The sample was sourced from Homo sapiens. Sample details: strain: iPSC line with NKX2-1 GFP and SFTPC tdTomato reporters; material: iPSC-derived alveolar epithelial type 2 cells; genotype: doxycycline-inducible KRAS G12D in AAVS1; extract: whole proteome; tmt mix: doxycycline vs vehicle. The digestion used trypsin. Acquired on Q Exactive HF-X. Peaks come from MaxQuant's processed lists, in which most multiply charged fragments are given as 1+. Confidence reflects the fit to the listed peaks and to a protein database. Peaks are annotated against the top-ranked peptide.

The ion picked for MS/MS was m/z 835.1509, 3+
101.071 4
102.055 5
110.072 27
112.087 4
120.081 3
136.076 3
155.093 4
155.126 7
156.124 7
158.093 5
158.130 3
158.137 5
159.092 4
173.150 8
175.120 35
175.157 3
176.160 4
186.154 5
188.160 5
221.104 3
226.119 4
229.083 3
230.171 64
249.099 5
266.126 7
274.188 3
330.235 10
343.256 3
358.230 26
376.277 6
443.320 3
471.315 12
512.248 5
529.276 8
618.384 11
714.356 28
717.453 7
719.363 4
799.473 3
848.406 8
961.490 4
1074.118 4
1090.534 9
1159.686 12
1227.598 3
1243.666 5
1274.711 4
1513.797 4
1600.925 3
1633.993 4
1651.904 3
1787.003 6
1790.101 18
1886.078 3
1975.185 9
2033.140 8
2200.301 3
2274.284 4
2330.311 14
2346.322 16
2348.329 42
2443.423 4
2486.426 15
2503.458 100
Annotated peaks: 175.120 -> y1, 529.276 -> y4, 714.356 -> y6, 1243.666 -> y9, 1600.925 -> y10, 1787.003 -> y11, 1886.078 -> y12, 2033.140 -> y13, 358.230 -> b1, 471.315 -> b2, 618.384 -> b3, 717.453 -> b4, 1790.101 -> b9, 1975.185 -> b11, 2200.301 -> b13, 158.093 -> y1-NH3, 512.248 -> y4-NH3, 330.235 -> a1, 443.320 -> a2, 2503.458 -> p, 101.071 -> imm(Q), 102.055 -> imm(E), 112.087 -> imm(R-NH3), 120.081 -> imm(F), 159.092 -> imm(W), 230.171 -> tag ion
Best match: (tmt)-QIFVWK(tmt)GK(tmt)DANPQER [high]
Modifications: a TMT 6/10/11-plex tag on the N-terminus, a TMT 6/10/11-plex tag on K6 and a TMT 6/10/11-plex tag on K8
Formula: C106[13C]12H186N27[15N]3O29
Share of listed intensity explained: 59%
Bonds covered: 10 of 14
Neutral mass: 2502.431 Da